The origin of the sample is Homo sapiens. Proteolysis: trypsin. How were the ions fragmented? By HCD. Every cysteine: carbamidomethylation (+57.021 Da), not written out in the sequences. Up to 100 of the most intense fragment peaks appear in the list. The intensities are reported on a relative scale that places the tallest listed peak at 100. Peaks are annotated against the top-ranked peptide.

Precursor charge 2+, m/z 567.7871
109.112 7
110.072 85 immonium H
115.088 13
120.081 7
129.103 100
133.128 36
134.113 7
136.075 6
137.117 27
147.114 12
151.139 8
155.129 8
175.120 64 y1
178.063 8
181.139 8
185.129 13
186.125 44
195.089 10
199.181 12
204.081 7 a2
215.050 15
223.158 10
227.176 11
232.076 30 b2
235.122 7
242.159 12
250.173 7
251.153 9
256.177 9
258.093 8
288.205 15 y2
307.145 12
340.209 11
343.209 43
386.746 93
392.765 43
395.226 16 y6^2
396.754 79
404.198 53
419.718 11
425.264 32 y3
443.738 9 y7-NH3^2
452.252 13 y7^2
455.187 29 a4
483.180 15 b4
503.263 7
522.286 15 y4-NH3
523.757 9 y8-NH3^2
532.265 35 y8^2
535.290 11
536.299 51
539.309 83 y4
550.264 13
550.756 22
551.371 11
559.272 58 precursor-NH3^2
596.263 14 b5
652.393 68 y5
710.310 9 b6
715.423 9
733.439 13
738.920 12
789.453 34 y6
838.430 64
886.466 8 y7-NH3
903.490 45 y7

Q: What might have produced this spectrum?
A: {"ACNHLNHLR": "99%"}

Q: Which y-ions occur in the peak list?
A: y1, y2, y3, y4, y5, y6, y7 and y8.

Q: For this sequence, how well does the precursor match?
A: The calculated value is m/z 567.7829, and the resulting error is +7.4 ppm.

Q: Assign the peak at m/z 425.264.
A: m/z 425.264 corresponds to y3, i.e. the last 3 residues (HLR), charge 1+.

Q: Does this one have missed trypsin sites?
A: There are none.